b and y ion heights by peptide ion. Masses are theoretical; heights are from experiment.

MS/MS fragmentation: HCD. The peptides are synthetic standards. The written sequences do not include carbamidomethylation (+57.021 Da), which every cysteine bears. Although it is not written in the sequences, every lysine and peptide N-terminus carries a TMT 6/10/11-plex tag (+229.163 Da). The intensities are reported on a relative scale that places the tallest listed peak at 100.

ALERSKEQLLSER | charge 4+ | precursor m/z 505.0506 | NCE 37
175.119[7] y1
301.207[1] b1
350.221[1] b4 2+
391.194[3] y3
414.291[2] b2
424.927[3] b7 3+
467.614[2] b8 3+
492.289[2] y10 3+
504.278[4] y4
505.308[100] b9 3+
543.003[2] b10 3+
543.334[4] b3
572.014[3] b11 3+
615.028[7] b12 3+
616.364[1] y8 2+
617.362[2] y5
659.880[2] y9 2+
745.420[2] y6

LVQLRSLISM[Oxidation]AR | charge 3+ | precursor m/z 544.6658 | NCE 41
175.119[99] y1
246.156[34] y2
343.254[72] b1
420.287[44] b5 2+
442.323[85] b2
463.803[24] b6 2+
480.223[15] y4
520.345[56] b7 2+
570.381[100] b3
576.887[48] b8 2+
593.308[11] y5
620.403[87] b9 2+
645.372[3] y11 2+
683.465[49] b4
693.921[8] b10 2+
793.424[8] y7
1039.682[5] b7
1239.799[6] b9

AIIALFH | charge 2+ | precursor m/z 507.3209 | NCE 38
156.077[100] y1
301.207[12] b1
303.145[17] y2
414.291[24] b2
416.229[1] y3
527.375[29] b3
598.413[68] b4
711.497[25] b5
858.565[3] b6